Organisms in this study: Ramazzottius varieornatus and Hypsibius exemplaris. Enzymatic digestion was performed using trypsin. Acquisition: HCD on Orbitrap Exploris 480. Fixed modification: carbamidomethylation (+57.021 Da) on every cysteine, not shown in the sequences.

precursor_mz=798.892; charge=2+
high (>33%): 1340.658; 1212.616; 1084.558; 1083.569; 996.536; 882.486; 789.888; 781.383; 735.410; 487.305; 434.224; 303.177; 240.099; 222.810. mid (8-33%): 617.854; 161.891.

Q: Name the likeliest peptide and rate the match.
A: QQQESNFTFAIAGR - confident, 99%

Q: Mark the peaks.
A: b(2)-17 = 240.099; y(3) = 303.177; y(5) = 487.305; y(7) = 735.410; precursor-18^2 = 789.888; y(8) = 882.486; y(9) = 996.536; y(10) = 1083.569; y(11) = 1212.616; y(12) = 1340.658

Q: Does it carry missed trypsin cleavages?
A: No missed sites.

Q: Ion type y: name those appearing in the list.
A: y3, y5, y7, y8, y9, y10, y11 and y12.

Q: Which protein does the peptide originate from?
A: Saccharopine dehydrogenase-like oxidoreductase (BV898_01164, A0A1W0XBX2, Hypsibius exemplaris), residues 31 to 44.